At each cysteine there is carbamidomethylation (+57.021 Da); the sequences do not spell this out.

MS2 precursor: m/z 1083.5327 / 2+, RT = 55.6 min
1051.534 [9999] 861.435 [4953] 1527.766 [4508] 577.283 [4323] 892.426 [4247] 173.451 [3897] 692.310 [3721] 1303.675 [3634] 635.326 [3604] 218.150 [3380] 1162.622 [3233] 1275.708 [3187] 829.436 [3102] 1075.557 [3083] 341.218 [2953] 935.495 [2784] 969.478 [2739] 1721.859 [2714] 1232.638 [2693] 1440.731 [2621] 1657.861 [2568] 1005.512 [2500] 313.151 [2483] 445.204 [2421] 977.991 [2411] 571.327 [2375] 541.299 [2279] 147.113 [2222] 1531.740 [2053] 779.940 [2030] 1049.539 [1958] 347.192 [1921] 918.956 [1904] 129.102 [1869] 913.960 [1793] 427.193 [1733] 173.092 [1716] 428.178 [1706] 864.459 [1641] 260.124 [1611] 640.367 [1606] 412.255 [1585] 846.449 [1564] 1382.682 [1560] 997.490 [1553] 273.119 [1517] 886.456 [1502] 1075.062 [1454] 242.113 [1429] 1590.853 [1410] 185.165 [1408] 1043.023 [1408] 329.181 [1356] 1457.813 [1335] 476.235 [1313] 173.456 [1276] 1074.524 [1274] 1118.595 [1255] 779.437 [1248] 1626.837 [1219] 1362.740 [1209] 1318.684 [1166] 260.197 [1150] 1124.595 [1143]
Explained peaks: {"y(1)": 147.113, "y(2)": 260.197, "y(5)": 635.326, "y(9)": 1124.595, "y(11)": 1382.682, "y(14)": 1721.859, "y(14)++": 861.435, "y(17)++": 997.490, "b(2)": 173.092, "b(3)": 260.124, "b(5)": 445.204, "b(14)": 1531.740, "y(1)-H2O": 129.102, "y(5)-CH4SO": 571.327, "y(11)-CH4SO": 1318.684, "y(14)-CH4SO": 1657.861, "y(14)-CH4SO++": 829.436, "b(3)-H2O": 242.113, "b(4)-H2O": 313.151, "b(5)-H2O": 427.193, "b(5)-NH3": 428.178, "p-CH4SO++": 1051.534, "p-H2O++": 1074.524, "int SAN": 273.119}
Possible identities:
- TASANPELEEAYRVPMM[+15.9949]LK, weak, 45%
- TASANPELEEAYRVPM[+15.9949]MLK, weak, 45%
The site of the modification is ambiguous.
Taxon: Sulfurospirillum multivorans; Measured neutral mass: 2165.051 Da
Looks chimeric with: LVQAEVSHANILSIDTEEAK (2+), giving y(2) 218.150, b(3) 341.218, y(3) 347.192, b(4) 412.255, y(4) 476.235, b(5) 541.299, y(5) 577.283, b(6) 640.367, y(6) 692.310, b(8) 864.459, y(8) 892.426, b(9) 935.495, y(9) 1005.512, b(10) 1049.539, y(10) 1118.595, b(11) 1162.622, y(11) 1232.638, b(12) 1275.708, y(12) 1303.675, b(13) 1362.740, y(13) 1440.731, y(14) 1527.766, b(15) 1590.853, y(15) 1626.837

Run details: Organisms in this study: Sulfurospirillum multivorans and Sulfurospirillum cavolei NBRC 109482. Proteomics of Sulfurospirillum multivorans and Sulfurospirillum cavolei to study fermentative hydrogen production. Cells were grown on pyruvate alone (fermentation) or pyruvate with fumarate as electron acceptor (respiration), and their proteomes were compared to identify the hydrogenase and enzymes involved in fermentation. Proteins were subjected to digestion with trypsin. Fragmentation by HCD; spectra measured on Orbitrap Fusion.